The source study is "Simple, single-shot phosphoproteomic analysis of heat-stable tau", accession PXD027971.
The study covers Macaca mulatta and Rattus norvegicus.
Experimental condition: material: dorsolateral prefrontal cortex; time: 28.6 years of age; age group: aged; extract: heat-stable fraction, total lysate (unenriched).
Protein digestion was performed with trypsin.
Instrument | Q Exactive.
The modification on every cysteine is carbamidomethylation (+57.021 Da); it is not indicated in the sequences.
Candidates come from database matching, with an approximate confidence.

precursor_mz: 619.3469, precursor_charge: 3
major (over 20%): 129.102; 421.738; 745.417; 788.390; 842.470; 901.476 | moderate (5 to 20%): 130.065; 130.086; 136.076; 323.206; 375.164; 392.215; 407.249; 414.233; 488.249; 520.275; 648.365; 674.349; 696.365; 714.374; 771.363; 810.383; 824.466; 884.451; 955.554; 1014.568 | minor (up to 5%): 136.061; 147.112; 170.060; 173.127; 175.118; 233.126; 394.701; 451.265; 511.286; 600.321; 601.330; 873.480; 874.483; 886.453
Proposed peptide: KGLDPYNILPPKGASGTK
Confidence in the match: 0.99
Other candidates: n/a
Molecular formula: C84H138N22O25 | Error: -0.8 ppm | Matched intensity: 85% | Bonds covered: 11 of 17 | Measured neutral mass: 1855.019 Da | Order not shown by the fragments: K1-D4, G13-A14, S15-T17
Ions assigned:
- 147.112: y(1)
- 392.215: y(4)
- 520.275: y(6)
- 648.365: y(7)
- 745.417: y(8)
- 842.470: y(9)
- 421.738: y(9)(2+)
- 955.554: y(10)
- 414.233: b(4)
- 511.286: b(5)
- 674.349: b(6)
- 788.390: b(7)
- 394.701: b(7)(2+)
- 901.476: b(8)
- 129.102: y(1)-H2O
- 130.086: y(1)-NH3
- 824.466: y(9)-H2O
- 771.363: b(7)-NH3
- 884.451: b(8)-NH3
- 873.480: a(8)
- 323.206: int(PPK)
- 375.164: int(PYN)
- 451.265: int(PPKGA)
- 488.249: int(PYNI)
- 601.330: int(PYNIL)
- 136.076: Y immonium
- 874.483: a(8) isotope